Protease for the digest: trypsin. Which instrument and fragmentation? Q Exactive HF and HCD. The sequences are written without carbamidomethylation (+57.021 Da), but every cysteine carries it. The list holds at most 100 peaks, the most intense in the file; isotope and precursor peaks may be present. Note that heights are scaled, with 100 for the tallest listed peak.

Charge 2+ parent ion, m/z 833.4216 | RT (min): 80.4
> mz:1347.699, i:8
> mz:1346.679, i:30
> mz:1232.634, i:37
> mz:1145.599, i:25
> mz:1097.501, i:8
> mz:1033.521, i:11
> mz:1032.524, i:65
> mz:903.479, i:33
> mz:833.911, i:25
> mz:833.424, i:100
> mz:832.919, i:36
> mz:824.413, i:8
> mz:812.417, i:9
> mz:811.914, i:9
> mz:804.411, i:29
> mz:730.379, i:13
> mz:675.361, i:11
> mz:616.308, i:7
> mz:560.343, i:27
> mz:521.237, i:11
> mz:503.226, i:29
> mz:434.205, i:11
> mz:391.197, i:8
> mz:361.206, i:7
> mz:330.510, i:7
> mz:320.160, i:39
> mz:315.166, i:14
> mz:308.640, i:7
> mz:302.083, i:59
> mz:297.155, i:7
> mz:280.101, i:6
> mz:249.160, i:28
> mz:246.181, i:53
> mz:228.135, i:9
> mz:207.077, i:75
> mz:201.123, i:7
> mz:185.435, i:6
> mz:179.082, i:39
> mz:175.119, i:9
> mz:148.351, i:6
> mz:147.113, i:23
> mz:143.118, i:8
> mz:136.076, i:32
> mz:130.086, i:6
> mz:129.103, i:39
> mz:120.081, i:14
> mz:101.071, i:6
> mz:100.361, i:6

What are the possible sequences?
1. (carb)-YLNSLEVEDAKDVK	strong, 90%

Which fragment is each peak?
147.113 -> y1; 246.181 -> y2; 361.206 -> y3; 560.343 -> y5; 675.361 -> y6; 804.411 -> y7; 903.479 -> y8; 1032.524 -> y9; 1145.599 -> y10; 1232.634 -> y11; 1346.679 -> y12; 730.379 -> y13^2; 207.077 -> b1; 320.160 -> b2; 434.205 -> b3; 521.237 -> b4; 129.103 -> y1-H2O; 130.086 -> y1-NH3; 503.226 -> b4-H2O; 616.308 -> b5-H2O; 179.082 -> a1; 824.413 -> precursor-H2O^2; 833.424 -> precursor^2; 201.123 -> internal SL; 228.135 -> internal LN; 297.155 -> internal LNS-H2O; 315.166 -> internal LNS; 136.076 -> immonium Y; 1033.521 -> y9 13C

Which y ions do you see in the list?
y1, y2, y3, y5, y6, y7, y8, y9, y10, y11, y12 and y13.

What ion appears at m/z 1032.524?
Ion: y9. m/z: 1032.524. Corresponds to the last 9 residues (EVEDAKDVK), charge 1+.

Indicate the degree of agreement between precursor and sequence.
The deviation from the calculated m/z of 833.4201 is +1.7 ppm.